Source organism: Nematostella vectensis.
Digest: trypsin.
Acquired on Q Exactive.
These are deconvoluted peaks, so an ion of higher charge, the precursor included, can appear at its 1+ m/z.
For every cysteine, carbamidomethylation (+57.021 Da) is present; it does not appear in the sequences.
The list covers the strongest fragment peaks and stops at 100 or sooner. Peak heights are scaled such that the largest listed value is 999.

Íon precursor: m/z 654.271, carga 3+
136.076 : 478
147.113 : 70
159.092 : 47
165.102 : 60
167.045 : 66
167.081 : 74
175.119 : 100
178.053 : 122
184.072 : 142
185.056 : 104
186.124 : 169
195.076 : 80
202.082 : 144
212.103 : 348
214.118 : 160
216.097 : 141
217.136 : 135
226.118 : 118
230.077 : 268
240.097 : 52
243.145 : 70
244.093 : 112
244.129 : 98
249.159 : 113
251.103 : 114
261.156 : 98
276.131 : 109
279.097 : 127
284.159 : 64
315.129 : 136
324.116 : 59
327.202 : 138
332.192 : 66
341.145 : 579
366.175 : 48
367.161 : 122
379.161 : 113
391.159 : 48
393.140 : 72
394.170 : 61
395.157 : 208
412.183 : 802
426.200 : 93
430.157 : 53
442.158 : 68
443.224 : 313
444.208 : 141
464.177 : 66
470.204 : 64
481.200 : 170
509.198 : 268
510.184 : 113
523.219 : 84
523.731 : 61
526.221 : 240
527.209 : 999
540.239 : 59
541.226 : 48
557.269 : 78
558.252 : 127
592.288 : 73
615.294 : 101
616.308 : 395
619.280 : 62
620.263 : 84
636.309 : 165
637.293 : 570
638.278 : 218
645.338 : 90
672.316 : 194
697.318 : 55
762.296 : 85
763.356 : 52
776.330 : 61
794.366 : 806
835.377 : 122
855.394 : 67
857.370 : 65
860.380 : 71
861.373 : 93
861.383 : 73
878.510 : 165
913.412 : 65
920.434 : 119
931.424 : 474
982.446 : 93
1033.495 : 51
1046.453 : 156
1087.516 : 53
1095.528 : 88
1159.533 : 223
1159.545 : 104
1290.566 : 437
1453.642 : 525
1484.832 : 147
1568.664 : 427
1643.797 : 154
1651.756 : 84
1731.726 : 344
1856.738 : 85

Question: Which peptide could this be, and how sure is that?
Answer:
  NDYDYMLDHPEETYR [confident]

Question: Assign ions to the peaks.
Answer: 175.119 (y1) | 697.318 (y5) | 794.366 (y6) | 931.424 (y7) | 1046.453 (y8) | 523.731 (y8^2) | 1159.533 (y9) | 1290.566 (y10) | 1453.642 (y11) | 1568.664 (y12) | 1731.726 (y13) | 230.077 (b2) | 393.140 (b3) | 913.412 (y7-H2O) | 776.330 (y12-NH3^2) | 857.370 (y13-H2O^2) | 202.082 (a2) | 366.175 (int(LDH)) | 442.158 (int(YDY)) | 523.219 (int(DYML)) | 136.076 (immonium Y)